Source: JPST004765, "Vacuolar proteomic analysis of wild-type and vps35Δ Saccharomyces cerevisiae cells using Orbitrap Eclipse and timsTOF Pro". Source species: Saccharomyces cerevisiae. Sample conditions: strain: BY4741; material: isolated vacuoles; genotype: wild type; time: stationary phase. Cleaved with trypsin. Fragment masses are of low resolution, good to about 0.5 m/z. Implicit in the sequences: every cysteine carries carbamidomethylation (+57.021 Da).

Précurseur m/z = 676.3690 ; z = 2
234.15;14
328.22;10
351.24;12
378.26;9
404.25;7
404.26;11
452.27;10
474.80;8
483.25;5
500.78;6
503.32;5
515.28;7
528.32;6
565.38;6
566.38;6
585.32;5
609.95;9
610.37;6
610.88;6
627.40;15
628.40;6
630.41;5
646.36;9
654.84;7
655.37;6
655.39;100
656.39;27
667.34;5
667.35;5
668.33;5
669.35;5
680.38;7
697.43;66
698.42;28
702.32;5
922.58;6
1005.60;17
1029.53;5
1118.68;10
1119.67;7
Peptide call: NREGVVPPVGITN
Match confidence: 0.99
Precursor mass error: -1.6 ppm | Matched intensity: 68% | Cleavages seen: 5 of 12 | From protein: Uncharacterized protein YNR034W-A (YNR034W-A, Q3E841) | Residues the ladder does not order: N1-V6, T12-N13
Labelled peaks: {"y2": 234.15, "b6^2": 328.22, "y4": 404.26, "b9^2": 474.80, "y5": 503.32, "a5": 528.32, "a6": 627.40, "b6": 655.39, "b6 M+1": 656.39, "prec-18^2": 667.34, "y7-17": 680.38, "y7": 697.43, "y7 M+1": 698.42, "b10": 1005.60, "b11": 1118.68, "b11 M+1": 1119.67}